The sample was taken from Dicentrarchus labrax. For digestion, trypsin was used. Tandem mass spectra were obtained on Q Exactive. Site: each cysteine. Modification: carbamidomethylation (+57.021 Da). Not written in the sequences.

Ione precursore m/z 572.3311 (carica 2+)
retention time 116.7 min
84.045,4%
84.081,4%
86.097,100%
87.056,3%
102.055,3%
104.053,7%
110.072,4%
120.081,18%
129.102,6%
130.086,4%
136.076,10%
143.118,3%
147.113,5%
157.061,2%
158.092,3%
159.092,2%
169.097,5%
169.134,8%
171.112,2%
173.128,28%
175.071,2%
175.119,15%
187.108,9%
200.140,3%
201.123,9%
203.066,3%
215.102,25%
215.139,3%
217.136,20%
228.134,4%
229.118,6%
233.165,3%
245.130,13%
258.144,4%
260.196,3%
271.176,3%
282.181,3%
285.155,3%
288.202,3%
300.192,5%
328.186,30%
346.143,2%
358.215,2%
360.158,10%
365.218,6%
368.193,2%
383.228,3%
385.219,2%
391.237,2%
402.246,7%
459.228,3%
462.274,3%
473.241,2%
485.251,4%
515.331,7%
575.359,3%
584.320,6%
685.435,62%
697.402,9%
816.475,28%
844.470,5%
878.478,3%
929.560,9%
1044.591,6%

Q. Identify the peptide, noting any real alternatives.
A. VDLMLGINLR (0.99)

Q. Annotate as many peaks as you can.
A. imm(L/I) at 86.097 | imm(N) at 87.056 | imm(M) at 104.053 | int LG-CO at 143.118 | y1-NH3+ at 158.092 | int LG at 171.112 | y1+ at 175.119 | a2+ at 187.108 | int IN-CO at 200.140 | int DL-CO at 201.123 | b2+ at 215.102 | int LM-CO at 217.136 | int IN at 228.134 | int DL at 229.118 | int LM at 245.130 | y2-NH3+ at 271.176 | int GIN at 285.155 | y2+ at 288.202 | a3+ at 300.192 | b3+ at 328.186 | int LML at 358.215 | int DLM at 360.158 | y3-NH3+ at 385.219 | y3+ at 402.246 | b4+ at 459.228 | int DLML at 473.241 | y4+ at 515.331 | y6+ at 685.435 | y7+ at 816.475 | y8+ at 929.560 | y9+ at 1044.591

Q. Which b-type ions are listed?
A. b2, b3 and b4.

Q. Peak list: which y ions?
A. y1, y2, y3, y4, y6, y7, y8 and y9.

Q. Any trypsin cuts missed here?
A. No site was missed.

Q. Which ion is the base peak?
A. mz=86.097; ion=imm(L/I); description=the immonium ion of leucine or isoleucine